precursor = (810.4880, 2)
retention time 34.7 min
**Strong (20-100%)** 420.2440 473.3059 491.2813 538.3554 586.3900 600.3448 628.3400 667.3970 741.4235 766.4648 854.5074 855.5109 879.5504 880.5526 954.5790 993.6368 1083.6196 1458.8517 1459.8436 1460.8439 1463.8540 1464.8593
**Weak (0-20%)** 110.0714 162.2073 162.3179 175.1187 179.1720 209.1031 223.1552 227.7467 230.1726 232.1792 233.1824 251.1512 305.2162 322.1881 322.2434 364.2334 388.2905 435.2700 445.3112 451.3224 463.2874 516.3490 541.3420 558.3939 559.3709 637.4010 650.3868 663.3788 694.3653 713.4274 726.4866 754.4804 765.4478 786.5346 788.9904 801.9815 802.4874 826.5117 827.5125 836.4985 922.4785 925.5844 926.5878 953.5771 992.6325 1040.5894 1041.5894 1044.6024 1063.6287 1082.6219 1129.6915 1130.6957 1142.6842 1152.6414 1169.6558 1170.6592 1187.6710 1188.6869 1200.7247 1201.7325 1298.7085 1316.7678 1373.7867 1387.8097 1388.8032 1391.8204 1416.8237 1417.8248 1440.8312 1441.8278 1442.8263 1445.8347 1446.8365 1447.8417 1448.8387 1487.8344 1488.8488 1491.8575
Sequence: [TMTpro]-DAHLLVESK[TMTpro] (firm)
Precursor error: +4.6 ppm; Intensity explained: 36%; Bond coverage: 8 of 8; Source protein: Leucine-rich PPR motif-containing protein, mitochondrial (LRPPRC, P42704); Protein's organism: Homo sapiens; Order not fixed by the main ion series: none
Identified fragments:
mz,ion
451.3224,y1 +K[TMTpro]
538.3554,y2 +S
667.3970,y3 +E
766.4648,y4 +V
879.5504,y5 +L
992.6325,y6 +L
1129.6915,y7 +H
1200.7247,y8 +A
420.2440,b1 +[TMTpro]-D
491.2813,b2 +A
628.3400,b3 +H
741.4235,b4 +L
854.5074,b5 +L
953.5771,b6 +V
1082.6219,b7 +E
1169.6558,b8 +S
836.4985,b5-H2O
463.2874,a2
600.3448,a3
713.4274,a4
826.5117,a5
925.5844,a6
801.9815,precursor-NH3^2
322.1881,internal-AHL
364.2334,internal-HLL
435.2700,internal-AHLL
110.0714,imm H
305.2162,cleaved tag

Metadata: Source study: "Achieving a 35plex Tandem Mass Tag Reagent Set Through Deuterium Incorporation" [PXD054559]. The sample was obtained from Homo sapiens. Recorded for this sample: material: cells. Enzymatic digestion was performed using trypsin. Fragmentation type: HCD.